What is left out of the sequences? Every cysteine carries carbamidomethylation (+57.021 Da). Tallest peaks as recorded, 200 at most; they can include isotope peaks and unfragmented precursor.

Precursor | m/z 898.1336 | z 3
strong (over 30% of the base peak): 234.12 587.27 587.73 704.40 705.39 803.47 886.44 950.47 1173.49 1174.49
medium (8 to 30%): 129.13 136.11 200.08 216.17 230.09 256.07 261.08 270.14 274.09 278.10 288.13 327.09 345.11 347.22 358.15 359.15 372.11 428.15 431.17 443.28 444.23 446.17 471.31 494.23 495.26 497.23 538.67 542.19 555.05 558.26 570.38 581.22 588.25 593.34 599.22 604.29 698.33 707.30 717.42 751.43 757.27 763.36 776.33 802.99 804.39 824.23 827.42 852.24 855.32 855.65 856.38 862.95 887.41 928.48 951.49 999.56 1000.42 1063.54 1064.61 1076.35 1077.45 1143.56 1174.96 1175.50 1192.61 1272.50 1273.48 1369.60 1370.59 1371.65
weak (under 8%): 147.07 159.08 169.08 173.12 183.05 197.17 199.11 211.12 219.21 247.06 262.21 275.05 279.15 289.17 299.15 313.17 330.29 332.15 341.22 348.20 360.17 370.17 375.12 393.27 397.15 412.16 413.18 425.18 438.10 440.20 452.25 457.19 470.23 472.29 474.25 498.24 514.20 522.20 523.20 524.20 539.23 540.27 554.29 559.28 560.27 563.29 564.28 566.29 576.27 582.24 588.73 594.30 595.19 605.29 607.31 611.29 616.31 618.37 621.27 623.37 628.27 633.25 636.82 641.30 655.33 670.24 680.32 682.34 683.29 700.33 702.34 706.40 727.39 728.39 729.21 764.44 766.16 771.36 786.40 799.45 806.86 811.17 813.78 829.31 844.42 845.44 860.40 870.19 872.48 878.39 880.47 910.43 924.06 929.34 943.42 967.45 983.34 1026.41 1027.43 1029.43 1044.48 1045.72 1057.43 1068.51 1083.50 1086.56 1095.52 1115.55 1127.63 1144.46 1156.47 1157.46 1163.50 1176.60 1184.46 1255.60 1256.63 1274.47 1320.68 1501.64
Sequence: GDTATGGSKPATVETGAQIM(+15.99)VPLFISK, 0.99
Mass error: +0.0 ppm
Bond coverage: 20 of 26
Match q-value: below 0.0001
Source protein: Elongation factor P (efp, Q116D6)
Location: 142-168
Species: Trichodesmium erythraeum
Annotated peaks: 704.40 y6, 1174.49 y23++, 1173.49 b24++, 705.39 y6 iso1, 950.47 y8, 803.47 y7, 234.12 y2, 494.23 y4, 1063.54 y9, 347.22 y3, 804.39 y7 iso1, 862.95 b19-H2O++, 1143.56 b13, 446.17 b5, 542.19 b7-H2O, 855.32 b10-NH3, 951.49 y8 iso1, 274.09 b3, 1272.50 b14, 256.07 b3-H2O, 495.26 y4 iso1, 327.09 b4-H2O, 1273.48 b14 iso1, 345.11 b4, 428.15 b5-H2O, 757.27 b9-H2O, 1064.61 y9 iso1, 751.43 b17++, 943.42 b11, 147.07 y1, 173.12 b2, 636.82 b14++, 1026.41 b12-H2O, 1095.52 y21++, 1144.46 b13 iso1, 607.31 y5, 1044.48 b12, 1501.64 b17, 872.48 b10

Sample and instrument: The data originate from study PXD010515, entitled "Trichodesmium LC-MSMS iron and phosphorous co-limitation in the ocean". The sample comes from Trichodesmium erythraeum IMS101. The sample: strain: IMS101. enzyme=trypsin. Acquisition instrument: Orbitrap Fusion. Fragment m/z values are accurate only to about 0.5.